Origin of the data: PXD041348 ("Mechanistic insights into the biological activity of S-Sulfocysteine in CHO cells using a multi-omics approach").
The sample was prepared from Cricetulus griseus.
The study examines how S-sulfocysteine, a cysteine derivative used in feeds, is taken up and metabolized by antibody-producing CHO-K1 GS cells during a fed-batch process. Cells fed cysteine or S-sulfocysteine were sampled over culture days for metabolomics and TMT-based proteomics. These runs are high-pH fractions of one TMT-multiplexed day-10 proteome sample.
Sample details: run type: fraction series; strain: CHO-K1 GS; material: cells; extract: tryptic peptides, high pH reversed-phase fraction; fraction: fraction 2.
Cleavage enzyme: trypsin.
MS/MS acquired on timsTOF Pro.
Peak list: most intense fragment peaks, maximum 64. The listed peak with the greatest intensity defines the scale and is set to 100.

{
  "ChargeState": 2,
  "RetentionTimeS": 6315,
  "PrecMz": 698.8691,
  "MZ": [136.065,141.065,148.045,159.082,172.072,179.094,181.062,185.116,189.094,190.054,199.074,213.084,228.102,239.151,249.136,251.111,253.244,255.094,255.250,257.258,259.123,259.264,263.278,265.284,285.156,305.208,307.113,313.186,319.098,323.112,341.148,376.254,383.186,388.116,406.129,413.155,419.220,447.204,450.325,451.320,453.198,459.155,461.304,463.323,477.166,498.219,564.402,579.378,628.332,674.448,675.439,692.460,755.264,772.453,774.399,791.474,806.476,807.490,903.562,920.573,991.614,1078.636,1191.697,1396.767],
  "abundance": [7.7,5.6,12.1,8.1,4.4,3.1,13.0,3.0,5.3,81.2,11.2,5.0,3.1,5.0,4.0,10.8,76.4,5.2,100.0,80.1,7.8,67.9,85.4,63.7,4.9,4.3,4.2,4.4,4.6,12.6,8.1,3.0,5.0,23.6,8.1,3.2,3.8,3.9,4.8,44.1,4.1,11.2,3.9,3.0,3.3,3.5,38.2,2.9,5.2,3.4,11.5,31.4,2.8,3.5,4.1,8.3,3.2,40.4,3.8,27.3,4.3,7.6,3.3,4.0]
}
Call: [Acetyl]-M[Oxidation]ESALDQLK[TMTpro] [99%]
Modified residues: acetylation on the N-terminus, oxidation on M1 and a TMTpro tag on K9
Theoretical neutral mass: 1395.7240 Da
Precursor mass error: -0.3 ppm
Explained intensity: 33%
Bonds covered: 8 of 8
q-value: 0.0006
Precursor neutral mass: 1395.724 Da
Residues the ladder does not order: none
Peak annotations:
m/z 190.054: b1
m/z 319.098: b2
m/z 388.116: b3-H2O
m/z 406.129: b3
m/z 451.320: y1
m/z 459.155: b4-H2O
m/z 477.166: b4
m/z 564.402: y2
m/z 674.448: y3-H2O
m/z 675.439: y3-NH3
m/z 692.460: y3
m/z 807.490: y4
m/z 903.562: y5-NH3
m/z 920.573: y5
m/z 991.614: y6
m/z 1078.636: y7